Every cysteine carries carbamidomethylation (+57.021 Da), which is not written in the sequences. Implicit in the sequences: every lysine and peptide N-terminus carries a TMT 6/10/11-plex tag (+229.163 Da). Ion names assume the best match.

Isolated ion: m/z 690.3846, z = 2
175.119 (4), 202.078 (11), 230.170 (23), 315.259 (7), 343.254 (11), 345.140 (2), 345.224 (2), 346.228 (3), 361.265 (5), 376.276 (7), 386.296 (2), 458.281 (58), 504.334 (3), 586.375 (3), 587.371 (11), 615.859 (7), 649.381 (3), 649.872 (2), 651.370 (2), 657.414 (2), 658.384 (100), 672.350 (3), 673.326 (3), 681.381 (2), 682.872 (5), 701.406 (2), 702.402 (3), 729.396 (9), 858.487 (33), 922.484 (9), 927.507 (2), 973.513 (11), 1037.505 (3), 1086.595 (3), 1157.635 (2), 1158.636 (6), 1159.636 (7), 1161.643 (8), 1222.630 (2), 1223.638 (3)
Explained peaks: {"whole tag": 230.170, "a1": 315.259, "b1": 343.254, "y1": 376.276, "b2": 458.281, "y2": 504.334, "y3-CH4SO": 587.371, "y3": 651.370, "precursor-CH4SO++": 658.384, "precursor-H2O++": 681.381, "a5": 701.406, "y4-CH4SO": 702.402, "b5": 729.396, "y6-CH4SO": 858.487, "y6": 922.484, "y7-CH4SO": 973.513, "y7": 1037.505}
Candidate sequences: {"LN(deam)GVDM(ox)QK": "very strong"}
Mods: deamidation on N2 and oxidation on M6; Elemental formula: C53[13C]8H104N12[15N]2O19S; Monoisotopic mass: 1378.7532 Da; Explained intensity: 77%; Measured neutral mass: 1378.755 Da; Order not shown by the fragments: G3-D5

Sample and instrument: The biological material was derived from Chryseobacterium sp. P567. Proteolysis was carried out with trypsin. The mass spectrometer used was Orbitrap Exploris 480, with HCD as the fragmentation method.